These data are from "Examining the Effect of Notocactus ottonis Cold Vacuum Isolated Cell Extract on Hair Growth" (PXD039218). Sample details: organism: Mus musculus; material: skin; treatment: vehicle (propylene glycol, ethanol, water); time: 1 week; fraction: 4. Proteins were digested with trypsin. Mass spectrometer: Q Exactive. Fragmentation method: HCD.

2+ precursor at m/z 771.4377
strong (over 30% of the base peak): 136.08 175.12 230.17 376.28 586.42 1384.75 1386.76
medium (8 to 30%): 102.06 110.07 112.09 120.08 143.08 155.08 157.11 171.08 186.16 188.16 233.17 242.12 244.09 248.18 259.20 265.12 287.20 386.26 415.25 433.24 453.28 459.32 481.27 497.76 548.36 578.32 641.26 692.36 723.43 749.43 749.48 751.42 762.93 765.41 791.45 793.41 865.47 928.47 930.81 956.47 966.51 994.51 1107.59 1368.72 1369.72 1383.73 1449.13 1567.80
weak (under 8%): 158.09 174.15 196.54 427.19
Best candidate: TK(+229.16)YENELFLR
Estimated probability: 0.99
Modifications: a TMT 6/10/11-plex tag on K2
Chemical formula: C68[13C]4H113N16[15N]O20
Theoretical neutral mass: 1540.8452 Da
Mass error: +10.1 ppm
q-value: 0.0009
Stretches of unproven order: T1-K2, Y3-E4, F8-L9
Assigned peaks: y1 at 175.12, y4 at 548.36, y6 at 791.45, b2 at 459.32, b4 at 751.42, b5 at 865.47, b5²⁺ at 433.24, b6 at 994.51, b6²⁺ at 497.76, b7 at 1107.59, y1-H2O at 157.11, y1-NH3 at 158.09, a4 at 723.43, a6 at 966.51, imm. E at 102.06, imm. R-NH3 at 112.09, imm. F at 120.08, imm. Y at 136.08, cleaved tag at 230.17